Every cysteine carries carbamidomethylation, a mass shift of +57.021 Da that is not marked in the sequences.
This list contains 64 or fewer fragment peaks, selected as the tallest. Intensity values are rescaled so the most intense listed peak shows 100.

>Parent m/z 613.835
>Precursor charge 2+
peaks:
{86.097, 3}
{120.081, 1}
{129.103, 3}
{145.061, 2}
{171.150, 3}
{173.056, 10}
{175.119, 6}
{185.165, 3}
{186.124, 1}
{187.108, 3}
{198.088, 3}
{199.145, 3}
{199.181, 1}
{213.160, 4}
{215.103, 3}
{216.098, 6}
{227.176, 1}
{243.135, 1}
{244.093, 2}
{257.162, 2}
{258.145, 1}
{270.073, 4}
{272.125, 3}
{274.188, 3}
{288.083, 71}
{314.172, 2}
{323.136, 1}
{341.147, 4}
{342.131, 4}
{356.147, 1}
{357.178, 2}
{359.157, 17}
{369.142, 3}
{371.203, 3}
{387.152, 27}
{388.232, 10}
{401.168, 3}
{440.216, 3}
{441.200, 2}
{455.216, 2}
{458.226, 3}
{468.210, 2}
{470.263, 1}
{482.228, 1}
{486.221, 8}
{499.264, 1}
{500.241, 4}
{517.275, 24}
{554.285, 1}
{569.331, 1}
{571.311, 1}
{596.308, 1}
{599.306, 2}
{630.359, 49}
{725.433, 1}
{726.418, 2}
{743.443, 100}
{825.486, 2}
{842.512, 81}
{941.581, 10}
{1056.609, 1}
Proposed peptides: no peptide assigned
Observed mass: 1225.655 Da

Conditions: Sampled organism(s): Borreliella burgdorferi. Sample conditions: run type: fraction series; strain: B31-5A4; extract: total proteome, high pH reversed-phase fractionation; fraction: fraction 9.